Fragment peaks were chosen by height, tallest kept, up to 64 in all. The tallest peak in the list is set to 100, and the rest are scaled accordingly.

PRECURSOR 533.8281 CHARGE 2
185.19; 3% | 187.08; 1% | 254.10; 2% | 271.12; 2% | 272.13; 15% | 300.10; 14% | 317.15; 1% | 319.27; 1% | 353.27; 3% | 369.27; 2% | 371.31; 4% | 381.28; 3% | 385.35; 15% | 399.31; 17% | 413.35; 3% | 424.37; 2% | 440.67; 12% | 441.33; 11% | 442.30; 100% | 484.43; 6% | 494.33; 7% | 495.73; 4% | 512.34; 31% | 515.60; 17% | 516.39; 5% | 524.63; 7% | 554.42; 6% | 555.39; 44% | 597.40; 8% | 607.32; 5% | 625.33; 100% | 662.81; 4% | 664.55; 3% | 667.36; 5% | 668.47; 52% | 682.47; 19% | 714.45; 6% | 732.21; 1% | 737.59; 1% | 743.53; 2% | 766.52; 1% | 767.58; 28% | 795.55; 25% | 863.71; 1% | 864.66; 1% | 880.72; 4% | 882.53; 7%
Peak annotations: 185.19 y1; 385.35 y3; 442.30 y4; 555.39 y5; 668.47 y6; 767.58 y7; 880.72 y8; 440.67 y8 2+; 187.08 b2; 300.10 b3; 399.31 b4; 512.34 b5; 625.33 b6; 682.47 b7; 795.55 b8; 882.53 b9; 254.10 y2-H2O; 424.37 y4-H2O; 381.28 b4-H2O; 494.33 b5-H2O; 607.32 b6-H2O; 664.55 b7-H2O; 371.31 a4; 484.43 a5; 597.40 a6; 272.13 y2 or a3
Call: ADIVLLGISR[+10.0083]
Match confidence: 0.99
PTMs: a heavy SILAC label on R10 | Calculated mass: 1065.6422 Da | Matched intensity: 86% | Backbone bonds with an ion: 8 of 9 | Taxon: Staphylococcus aureus | Measured neutral mass: 1065.642 Da

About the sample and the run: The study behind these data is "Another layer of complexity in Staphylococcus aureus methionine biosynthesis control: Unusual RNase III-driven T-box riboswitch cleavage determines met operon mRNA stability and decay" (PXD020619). Taxon: Staphylococcus aureus subsp. aureus str. Newman. Recorded for this sample: strain: Newman; material: cells; medium: chemically defined medium without methionine; treatment: methionine addition after methionine deprivation; dose: 10 mM methionine. The enzyme used for digestion was trypsin. Expect fragment mass errors of up to 0.5 m/z.